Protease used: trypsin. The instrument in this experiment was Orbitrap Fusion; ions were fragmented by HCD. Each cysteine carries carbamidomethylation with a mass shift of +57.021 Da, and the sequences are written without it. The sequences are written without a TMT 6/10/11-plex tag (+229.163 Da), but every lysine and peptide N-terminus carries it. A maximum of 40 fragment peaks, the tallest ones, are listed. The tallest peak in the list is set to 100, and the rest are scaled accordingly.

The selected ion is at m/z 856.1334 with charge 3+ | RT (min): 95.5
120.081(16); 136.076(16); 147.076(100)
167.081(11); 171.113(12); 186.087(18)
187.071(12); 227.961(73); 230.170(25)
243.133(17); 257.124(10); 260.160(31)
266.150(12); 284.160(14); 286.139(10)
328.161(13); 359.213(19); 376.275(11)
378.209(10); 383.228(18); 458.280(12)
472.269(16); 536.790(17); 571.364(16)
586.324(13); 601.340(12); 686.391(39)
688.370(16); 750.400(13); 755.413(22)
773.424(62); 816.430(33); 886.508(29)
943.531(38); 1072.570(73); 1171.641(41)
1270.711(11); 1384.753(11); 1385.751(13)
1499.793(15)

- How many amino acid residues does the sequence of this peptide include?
  23 residues in total.

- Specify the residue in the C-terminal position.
  Q, glutamine.

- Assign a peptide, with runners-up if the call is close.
  EVLDSLGEVVNNPSVVANAAVLQ (very strong)

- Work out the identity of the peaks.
  147.076 is y1 | 1072.570 is b8 | 773.424 is b5 | 1171.641 is b9 | 686.391 is b4 | 943.531 is b7 | 260.160 is y2 | 886.508 is b6 | 230.170 is whole tag | 755.413 is b5-H2O | 359.213 is b1 | 186.087 is int. AN | 383.228 is int. PSVV | 243.133 is y2-NH3 | 571.364 is b3 | 284.160 is int. PSV | 328.161 is int. VNN | 1385.751 is b11 iso1 | 171.113 is int. LG | 458.280 is b2 | 187.071 is int. GE | 266.150 is int. PSV-H2O | 1270.711 is b10 | 1384.753 is b11 | 286.139 is int. GEV | 257.124 is int. ANA

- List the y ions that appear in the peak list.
  y1 and y2.

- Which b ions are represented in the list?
  b1, b2, b3, b4, b5, b6, b7, b8, b9, b10 and b11.

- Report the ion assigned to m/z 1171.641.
  The peak at m/z 1171.641 is the ion b9, which here means the first 9 residues (EVLDSLGEV), charge 1+.

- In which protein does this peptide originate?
  ATP-binding cassette sub-family F member 1 (Dmel\CG1703, Q9VYW4), residues 879 to 901; the same sequence is also encoded elsewhere (other genes: 1).